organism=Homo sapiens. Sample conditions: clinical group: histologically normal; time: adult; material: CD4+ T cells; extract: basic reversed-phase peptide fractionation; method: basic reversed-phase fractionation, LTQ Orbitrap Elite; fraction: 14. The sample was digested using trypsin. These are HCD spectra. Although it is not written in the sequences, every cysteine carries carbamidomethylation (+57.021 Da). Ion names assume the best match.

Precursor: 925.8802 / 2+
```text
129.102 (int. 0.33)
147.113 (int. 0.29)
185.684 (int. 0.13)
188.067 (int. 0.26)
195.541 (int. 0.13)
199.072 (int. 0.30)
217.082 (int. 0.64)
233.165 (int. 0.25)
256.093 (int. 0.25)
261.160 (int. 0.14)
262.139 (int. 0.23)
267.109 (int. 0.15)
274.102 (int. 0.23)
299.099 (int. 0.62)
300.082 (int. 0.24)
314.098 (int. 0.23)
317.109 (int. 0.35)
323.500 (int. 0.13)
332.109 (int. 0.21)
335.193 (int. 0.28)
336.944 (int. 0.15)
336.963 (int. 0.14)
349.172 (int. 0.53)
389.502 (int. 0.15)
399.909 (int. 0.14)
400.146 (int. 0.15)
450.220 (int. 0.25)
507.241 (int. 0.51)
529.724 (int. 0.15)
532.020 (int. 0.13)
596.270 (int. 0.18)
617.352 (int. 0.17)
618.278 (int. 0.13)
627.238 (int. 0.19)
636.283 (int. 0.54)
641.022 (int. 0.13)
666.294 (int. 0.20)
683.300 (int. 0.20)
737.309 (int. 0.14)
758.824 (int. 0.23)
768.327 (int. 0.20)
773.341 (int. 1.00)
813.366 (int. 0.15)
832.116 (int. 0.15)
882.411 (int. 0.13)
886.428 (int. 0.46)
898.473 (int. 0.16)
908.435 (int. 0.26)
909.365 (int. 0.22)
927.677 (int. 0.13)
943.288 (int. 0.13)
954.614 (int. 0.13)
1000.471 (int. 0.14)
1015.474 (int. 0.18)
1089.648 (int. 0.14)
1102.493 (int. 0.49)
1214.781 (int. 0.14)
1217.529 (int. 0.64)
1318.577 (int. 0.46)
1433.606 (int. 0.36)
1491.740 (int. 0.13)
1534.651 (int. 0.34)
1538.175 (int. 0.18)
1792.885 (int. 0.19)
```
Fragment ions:
ion	m/z
y1	147.113
y2	262.139
y3	349.172
y5	507.241
y6	636.283
y7	773.341
y8	886.428
y9	1015.474
y10	1102.493
y11	1217.529
y12	1318.577
y13	1433.606
y14	1534.651
b2	188.067
b3	317.109
y1-H2O	129.102
y6-H2O	618.278
y14-H2O 2+	758.824
b3-H2O	299.099
b4-H2O	400.146
internal SE-H2O	199.072
internal SE	217.082
internal ASD-H2O	256.093
internal HE	267.109
internal ASD	274.102
internal DTD-H2O	314.098
internal DTD	332.109
Peptide matches:
1. (carb)-GSETDTDSEIHESASDK, probability 0.99
PTMs: carbamylation on the N-terminus | Error: +0.5 ppm | Explained intensity: 62% | Cleavages seen: 14 of 16 | Source protein: Protein PRRC2C (PRRC2C, Q9Y520) | Neutral mass: 1849.746 Da